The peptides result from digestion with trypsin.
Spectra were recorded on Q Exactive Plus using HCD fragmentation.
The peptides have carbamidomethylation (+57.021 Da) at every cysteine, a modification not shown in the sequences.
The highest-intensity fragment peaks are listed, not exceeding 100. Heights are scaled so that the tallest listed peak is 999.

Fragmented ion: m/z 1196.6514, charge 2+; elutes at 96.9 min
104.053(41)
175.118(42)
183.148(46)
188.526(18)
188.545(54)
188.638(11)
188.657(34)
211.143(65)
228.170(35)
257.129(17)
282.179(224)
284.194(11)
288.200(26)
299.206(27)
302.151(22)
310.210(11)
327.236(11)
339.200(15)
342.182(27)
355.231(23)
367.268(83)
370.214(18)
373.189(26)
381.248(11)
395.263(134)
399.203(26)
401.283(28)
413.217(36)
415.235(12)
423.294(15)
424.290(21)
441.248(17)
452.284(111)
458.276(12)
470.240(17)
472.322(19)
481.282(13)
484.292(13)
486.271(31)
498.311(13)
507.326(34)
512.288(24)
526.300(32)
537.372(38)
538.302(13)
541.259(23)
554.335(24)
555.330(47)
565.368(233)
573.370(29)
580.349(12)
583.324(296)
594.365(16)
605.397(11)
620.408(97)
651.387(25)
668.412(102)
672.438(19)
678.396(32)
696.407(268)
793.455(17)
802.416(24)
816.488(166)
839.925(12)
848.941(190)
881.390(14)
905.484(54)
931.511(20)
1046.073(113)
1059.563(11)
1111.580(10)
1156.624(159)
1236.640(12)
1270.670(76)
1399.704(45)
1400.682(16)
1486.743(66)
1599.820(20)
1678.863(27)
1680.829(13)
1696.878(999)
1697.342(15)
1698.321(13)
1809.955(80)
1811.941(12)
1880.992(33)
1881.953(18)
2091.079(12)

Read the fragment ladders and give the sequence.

Converting the precursor at m/z 1196.6514 (2+) to neutral mass gives 2391.288 Da.

The y series goes from the C-terminus, and its starting value is water plus a proton (19.018):
y1 175.118: +156.100 = R
y2 288.200: +113.082 = L/I
y3 401.283: +113.083 = L/I
y4 472.322: +71.039 = A
y5 573.370: +101.048 = T
y6 672.438: +99.068 = V
y8 816.488: +144.050 = a mass that would fit G + S
y9 931.511: +115.023 = D
y10 1059.563: +128.052 = Q
y11 1156.624: +97.061 = P
y12 1270.670: +114.046 = N
y13 1399.704: +129.034 = E
y14 1486.743: +87.039 = S
y15 1599.820: +113.077 = L/I
y16 1696.878: +97.058 = P
y17 1809.955: +113.077 = L/I
y18 1880.992: +71.037 = A
Intact peptide (MH+) less the final y ion: 511.30 = a gap (residues unknown)

The b ladder begins at 1.007 (a proton) and is read from the N-terminus:
b? 302.151: +301.144 = a gap (residues unknown)
b? 399.203: +97.052 = P
b? 512.288: +113.085 = L/I
b? 583.324: +71.036 = A
b? 696.407: +113.083 = L/I
b? 793.455: +97.048 = P

Sequence with mass gaps: <gap 301.144>PLALPLSENPQD<gap 144.050>VTALLR. Each L may be isoleucine.

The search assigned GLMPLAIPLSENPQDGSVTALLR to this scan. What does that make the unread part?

GLM accounts for the 301.144 gap (calc. 301.146).
GS accounts for the 144.050 gap (calc. 144.053).
Total: 2391.283 Da calculated, 2391.288 Da from the precursor.

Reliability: confident
Fragment assignments:
1696.878 y16
583.324 b6
696.407 b7
282.179 internal PLA
848.941 y16 2+
816.488 y8
1156.624 y11
395.263 internal PLAI
1046.073 y20 2+
668.412 a7
1809.955 y17
1270.670 y12
1486.743 y14
211.143 internal PL
905.484 y17 2+
555.330 a6
183.148 internal PL-CO
1399.704 y13
175.118 y1
104.053 immonium M
413.217 internal MPLA
1880.992 y18
678.396 b7-H2O
573.370 y5
401.283 y3
1678.863 y16-H2O
342.182 internal LMP
399.203 b4
288.200 y2
512.288 b5
541.259 internal PLSEN
302.151 b3
1599.820 y15
931.511 y9
672.438 y6
472.322 y4
793.455 b8
484.292 a5
839.925 y16-H2O 2+
605.397 internal PLAIPL
1059.563 y10
1111.580 y21 2+